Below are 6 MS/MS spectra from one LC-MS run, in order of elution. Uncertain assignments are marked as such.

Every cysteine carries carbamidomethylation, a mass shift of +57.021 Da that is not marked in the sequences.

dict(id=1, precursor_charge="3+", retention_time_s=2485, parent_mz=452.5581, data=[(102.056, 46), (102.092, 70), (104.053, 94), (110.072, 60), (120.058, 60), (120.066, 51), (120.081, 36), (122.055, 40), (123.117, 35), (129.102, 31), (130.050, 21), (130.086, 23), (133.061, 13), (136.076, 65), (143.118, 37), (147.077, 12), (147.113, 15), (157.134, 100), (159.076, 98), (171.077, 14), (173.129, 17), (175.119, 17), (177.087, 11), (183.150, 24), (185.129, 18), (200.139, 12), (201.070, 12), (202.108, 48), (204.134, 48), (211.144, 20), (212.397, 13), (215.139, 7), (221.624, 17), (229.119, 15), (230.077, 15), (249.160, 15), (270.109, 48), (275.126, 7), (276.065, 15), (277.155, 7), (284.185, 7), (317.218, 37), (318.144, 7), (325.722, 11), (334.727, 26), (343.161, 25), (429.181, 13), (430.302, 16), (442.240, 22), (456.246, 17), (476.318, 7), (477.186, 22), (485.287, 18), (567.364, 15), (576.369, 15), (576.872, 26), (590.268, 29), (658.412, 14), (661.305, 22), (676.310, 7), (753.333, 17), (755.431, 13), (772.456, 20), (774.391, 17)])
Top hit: ALSDHHIYLEGT (moderate, 80%)
Peaks accounted for: [(102.056, "y1-H2O"), (110.072, "imm(H)"), (120.066, "y1"), (136.076, "imm(Y)"), (157.134, "a2"), (159.076, "y2-H2O"), (177.087, "y2"), (185.129, "b2"), (477.186, "internal-SDHH"), (661.305, "b6"), (774.391, "b7")]

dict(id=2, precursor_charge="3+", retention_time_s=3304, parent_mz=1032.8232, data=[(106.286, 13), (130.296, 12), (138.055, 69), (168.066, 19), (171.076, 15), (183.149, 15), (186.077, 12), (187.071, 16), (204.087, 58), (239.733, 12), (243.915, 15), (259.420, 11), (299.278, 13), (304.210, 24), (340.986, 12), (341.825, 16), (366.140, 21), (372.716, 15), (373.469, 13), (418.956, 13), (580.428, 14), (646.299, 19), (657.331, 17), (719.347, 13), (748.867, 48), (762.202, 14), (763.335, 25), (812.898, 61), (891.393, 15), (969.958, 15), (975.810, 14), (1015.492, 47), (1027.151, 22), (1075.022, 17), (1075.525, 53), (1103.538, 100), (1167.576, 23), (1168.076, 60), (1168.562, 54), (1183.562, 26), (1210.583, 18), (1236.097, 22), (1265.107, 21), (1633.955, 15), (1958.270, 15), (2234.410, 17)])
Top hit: GDEGPIGHQGPIGQEGAP(+15.99)GRPGSP(+15.99)GLP(+15.99)GMP(+15.99)GR (very weak, 10%) or GDEGPIGHQGPIGQEGAPGRP(+15.99)GSP(+15.99)GLP(+15.99)GMP(+15.99)GR (very weak, 10%) or GDEGPIGHQGPIGQEGAP(+15.99)GRP(+15.99)GSPGLP(+15.99)GMP(+15.99)GR (very weak, 10%)
The site of the modification is ambiguous.
Peaks accounted for, assuming the first: [(646.299, "y6"), (748.867, "y15++"), (763.335, "b8"), (812.898, "y17++"), (891.393, "b9"), (969.958, "y20++"), (1027.151, "p-NH3+++"), (1075.022, "y22++"), (1103.538, "y23++"), (1167.576, "y24++"), (1168.076, "y24++ M+1"), (1236.097, "y25++")]

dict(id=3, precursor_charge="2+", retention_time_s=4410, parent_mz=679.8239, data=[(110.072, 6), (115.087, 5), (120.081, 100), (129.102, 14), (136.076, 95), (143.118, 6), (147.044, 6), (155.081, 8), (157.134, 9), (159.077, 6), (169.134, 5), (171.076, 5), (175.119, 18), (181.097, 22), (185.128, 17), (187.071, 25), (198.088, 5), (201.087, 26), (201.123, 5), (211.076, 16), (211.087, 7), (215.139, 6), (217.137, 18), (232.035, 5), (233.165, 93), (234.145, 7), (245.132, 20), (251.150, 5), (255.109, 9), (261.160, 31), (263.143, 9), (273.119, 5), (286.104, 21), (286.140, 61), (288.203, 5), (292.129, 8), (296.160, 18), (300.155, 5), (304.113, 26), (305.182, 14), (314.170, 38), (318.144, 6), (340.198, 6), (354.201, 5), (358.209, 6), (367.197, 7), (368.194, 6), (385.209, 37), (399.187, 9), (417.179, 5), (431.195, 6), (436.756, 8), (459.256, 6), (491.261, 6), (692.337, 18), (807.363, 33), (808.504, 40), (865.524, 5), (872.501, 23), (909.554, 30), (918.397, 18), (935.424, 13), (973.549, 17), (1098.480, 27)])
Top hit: FLYQDSNWASK (very strong, 99%)
Protein match: Transferrin receptor protein 1 (TFRC, P02786)
Residues: 521-531
Species: Homo sapiens
Peaks accounted for: [(120.081, "imm(F)"), (129.102, "y1-H2O"), (136.076, "imm(Y)"), (233.165, "a2"), (234.145, "y2"), (261.160, "b2"), (305.182, "y3"), (491.261, "y4"), (692.337, "y6"), (807.363, "y7"), (918.397, "y8-NH3"), (935.424, "y8"), (1098.480, "y9")]

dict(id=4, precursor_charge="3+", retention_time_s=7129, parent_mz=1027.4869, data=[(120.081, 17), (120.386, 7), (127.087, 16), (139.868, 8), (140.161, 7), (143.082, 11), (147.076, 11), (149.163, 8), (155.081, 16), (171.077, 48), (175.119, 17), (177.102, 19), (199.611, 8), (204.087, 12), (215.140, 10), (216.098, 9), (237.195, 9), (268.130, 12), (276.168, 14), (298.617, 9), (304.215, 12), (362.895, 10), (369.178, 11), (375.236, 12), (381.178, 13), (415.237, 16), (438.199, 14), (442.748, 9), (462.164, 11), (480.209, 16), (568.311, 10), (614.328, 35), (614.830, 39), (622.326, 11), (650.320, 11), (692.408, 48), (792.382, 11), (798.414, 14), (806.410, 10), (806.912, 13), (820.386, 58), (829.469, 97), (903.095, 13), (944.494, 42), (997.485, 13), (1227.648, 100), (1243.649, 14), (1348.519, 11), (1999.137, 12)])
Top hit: GFP(+15.99)GP(+15.99)P(+15.99)GPDGLPGSM(+15.99)GPP(+15.99)GTPSVDHGFLVTR (very weak, 10%) or GFP(+15.99)GPP(+15.99)GPDGLP(+15.99)GSM(+15.99)GP(+15.99)PGTPSVDHGFLVTR (very weak, 10%) or GFP(+15.99)GP(+15.99)P(+15.99)GPDGLP(+15.99)GSMGP(+15.99)PGTPSVDHGFLVTR (very weak, 5%)
The site of the modification is ambiguous.
Peaks accounted for, assuming the first: [(120.081, "imm(F)"), (127.087, "internal-GP-CO"), (143.082, "internal-P(+15.99)G-CO"), (155.081, "internal-GP"), (171.077, "internal-P(+15.99)G"), (175.119, "y1"), (177.102, "a2"), (268.130, "internal-P(+15.99)GP"), (276.168, "y2"), (369.178, "internal-PP(+15.99)GT"), (375.236, "y3"), (381.178, "internal-P(+15.99)P(+15.99)GP"), (415.237, "y7++"), (614.328, "y11++"), (614.830, "y11++ M+1"), (692.408, "y6"), (798.414, "y15++"), (829.469, "y7"), (944.494, "y8"), (1227.648, "y11")]

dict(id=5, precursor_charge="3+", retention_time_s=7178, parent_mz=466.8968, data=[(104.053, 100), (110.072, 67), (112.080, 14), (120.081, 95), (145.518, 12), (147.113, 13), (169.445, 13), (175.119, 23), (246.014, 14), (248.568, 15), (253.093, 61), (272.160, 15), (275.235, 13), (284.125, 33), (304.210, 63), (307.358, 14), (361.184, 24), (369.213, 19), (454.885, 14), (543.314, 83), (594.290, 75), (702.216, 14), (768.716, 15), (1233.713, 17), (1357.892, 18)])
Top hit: HDILDMMPEGIK (moderate, 80%)
Peaks accounted for: [(104.053, "imm(M)"), (110.072, "imm(H)"), (147.113, "y1"), (253.093, "b2"), (272.160, "y5++"), (284.125, "internal-PEG"), (543.314, "y5"), (594.290, "b5")]

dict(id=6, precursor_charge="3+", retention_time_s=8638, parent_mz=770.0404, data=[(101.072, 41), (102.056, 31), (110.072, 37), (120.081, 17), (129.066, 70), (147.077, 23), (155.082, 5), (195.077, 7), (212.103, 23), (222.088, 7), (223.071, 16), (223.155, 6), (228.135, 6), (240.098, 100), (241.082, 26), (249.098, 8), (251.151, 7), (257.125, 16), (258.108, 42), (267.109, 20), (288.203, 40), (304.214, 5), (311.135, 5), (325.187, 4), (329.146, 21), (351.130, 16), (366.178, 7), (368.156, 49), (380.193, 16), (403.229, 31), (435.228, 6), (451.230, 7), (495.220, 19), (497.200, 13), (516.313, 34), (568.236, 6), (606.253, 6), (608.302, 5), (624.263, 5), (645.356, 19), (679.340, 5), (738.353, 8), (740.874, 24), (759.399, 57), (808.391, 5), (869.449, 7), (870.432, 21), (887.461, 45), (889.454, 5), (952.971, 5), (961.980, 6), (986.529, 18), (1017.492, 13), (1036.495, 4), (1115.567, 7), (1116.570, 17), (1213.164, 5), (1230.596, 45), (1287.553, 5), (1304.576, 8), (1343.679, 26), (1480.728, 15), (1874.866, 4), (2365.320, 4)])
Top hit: EQQEAIEHIDEVQNEIDRL (very strong, 99%)
Peaks accounted for: [(101.072, "imm(Q)"), (102.056, "a1"), (110.072, "imm(H)"), (223.155, "internal-HI-CO"), (228.135, "internal-VQ"), (240.098, "b2-H2O"), (241.082, "b2-NH3"), (249.098, "internal-EH-H2O"), (251.151, "internal-HI"), (257.125, "internal-QQ"), (258.108, "b2"), (267.109, "internal-EH"), (288.203, "y2"), (311.135, "internal-QEA-H2O"), (329.146, "internal-QEA"), (366.178, "internal-HID"), (368.156, "b3-H2O"), (380.193, "internal-IEH"), (403.229, "y3"), (435.228, "y7-H2O++"), (451.230, "internal-AIEH"), (495.220, "internal-EHID"), (497.200, "b4-H2O"), (516.313, "y4"), (568.236, "b5-H2O"), (645.356, "y5"), (740.874, "y12++"), (759.399, "y6"), (869.449, "y7-H2O"), (870.432, "y7-NH3"), (887.461, "y7"), (952.971, "y16-H2O++"), (961.980, "y16++"), (986.529, "y8"), (1017.492, "y17-NH3++"), (1115.567, "y9"), (1230.596, "y10"), (1304.576, "b11-H2O"), (1343.679, "y11"), (1480.728, "y12")]

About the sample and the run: The sample under study is from Homo sapiens. Label-free quantitative proteomics of microvessels isolated from human brain samples to measure drug-metabolizing enzymes, transporters and other proteins for use in physiologically based pharmacokinetic models. The samples are individual donor brains. Recorded for this sample: material: brain microvessels; extract: tryptic peptides (FASP). Digest: trypsin. Fragmentation was carried out by HCD, with Q Exactive HF as the instrument.